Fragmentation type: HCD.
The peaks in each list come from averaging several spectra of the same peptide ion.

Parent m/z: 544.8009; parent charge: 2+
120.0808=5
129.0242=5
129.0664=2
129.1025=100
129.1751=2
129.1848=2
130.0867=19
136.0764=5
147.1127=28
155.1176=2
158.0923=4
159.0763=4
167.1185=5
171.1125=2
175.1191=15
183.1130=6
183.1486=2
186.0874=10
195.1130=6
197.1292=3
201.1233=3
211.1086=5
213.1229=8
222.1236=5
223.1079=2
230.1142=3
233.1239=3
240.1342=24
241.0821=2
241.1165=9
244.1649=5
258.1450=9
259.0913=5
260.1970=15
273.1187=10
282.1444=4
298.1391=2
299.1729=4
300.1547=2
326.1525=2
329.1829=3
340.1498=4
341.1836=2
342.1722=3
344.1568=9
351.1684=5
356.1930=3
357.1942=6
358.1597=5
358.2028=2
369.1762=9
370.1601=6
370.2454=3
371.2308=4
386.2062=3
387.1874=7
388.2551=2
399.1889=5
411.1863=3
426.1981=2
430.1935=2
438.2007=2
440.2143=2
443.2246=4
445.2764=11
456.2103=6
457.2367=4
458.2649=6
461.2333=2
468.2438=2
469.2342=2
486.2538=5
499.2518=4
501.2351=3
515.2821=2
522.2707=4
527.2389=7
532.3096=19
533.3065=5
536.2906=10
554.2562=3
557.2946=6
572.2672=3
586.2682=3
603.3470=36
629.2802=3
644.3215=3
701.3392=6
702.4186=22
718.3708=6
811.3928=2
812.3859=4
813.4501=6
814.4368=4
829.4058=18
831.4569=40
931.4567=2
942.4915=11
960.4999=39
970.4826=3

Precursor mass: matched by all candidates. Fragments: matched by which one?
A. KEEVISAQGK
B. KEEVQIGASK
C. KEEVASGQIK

C, peptide KEEVASGQIK.

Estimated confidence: confident, 99%
Peak annotations:
147.1127	y1
260.1970	y2
388.2551	y3
445.2764	y4
532.3096	y5
603.3470	y6
702.4186	y7
831.4569	y8
960.4999	y9
258.1450	b2
387.1874	b3
486.2538	b4
557.2946	b5
644.3215	b6
829.4058	b8
942.4915	b9
129.1025	y1-H2O
130.0867	y1-NH3
370.2454	y3-H2O
371.2308	y3-NH3
515.2821	y5-NH3
813.4501	y8-H2O
814.4368	y8-NH3
240.1342	b2-H2O
241.1165	b2-NH3
369.1762	b3-H2O
370.1601	b3-NH3
468.2438	b4-H2O
469.2342	b4-NH3
342.1722	b7-H2O++
811.3928	b8-H2O
812.3859	b8-NH3
458.2649	a4
536.2906	p-NH3++
158.0923	internal GQ-CO
159.0763	internal AS
171.1125	internal VA
186.0874	internal GQ
241.0821	internal EE-H2O
259.0913	internal EE
273.1187	internal SGQ
282.1444	internal EVA-H2O
299.1729	internal GQI
300.1547	internal EVA
340.1498	internal EEV-H2O
344.1568	internal ASGQ
358.1597	internal EEV
386.2062	internal SGQI
533.3065	y5 M+1